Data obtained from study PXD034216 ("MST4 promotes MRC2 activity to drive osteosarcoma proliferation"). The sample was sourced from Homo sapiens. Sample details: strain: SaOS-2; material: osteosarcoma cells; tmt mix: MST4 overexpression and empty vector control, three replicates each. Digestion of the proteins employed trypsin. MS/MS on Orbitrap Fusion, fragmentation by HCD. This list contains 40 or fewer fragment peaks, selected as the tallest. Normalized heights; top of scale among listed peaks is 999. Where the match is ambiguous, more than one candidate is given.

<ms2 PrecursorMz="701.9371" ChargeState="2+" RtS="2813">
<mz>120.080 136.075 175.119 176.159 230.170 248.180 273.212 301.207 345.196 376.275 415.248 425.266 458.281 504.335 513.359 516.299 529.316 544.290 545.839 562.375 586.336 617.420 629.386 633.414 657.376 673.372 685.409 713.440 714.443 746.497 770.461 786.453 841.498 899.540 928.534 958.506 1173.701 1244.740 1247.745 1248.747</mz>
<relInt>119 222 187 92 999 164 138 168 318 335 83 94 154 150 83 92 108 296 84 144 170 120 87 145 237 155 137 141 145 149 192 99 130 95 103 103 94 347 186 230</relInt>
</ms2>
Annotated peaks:
230.17,tag ion
273.21,a1
301.21,b1
376.28,y1
415.25,b2
516.30,a3
544.29,b3
562.38,y3
629.39,a4
633.41,y4
657.38,b4
746.50,y5
770.46,b5
841.50,b6
928.53,b7
Possible peptides:
#1 (tmt)-ANEILASVK(tmt) (99%)
Monoisotopic mass: 1401.8597 Da | Mass error: -0.0 ppm | Share of listed intensity explained: 46% | Backbone bonds with an ion: 8 of 8 | Taxon: Homo sapiens | Measured neutral mass: 1401.860 Da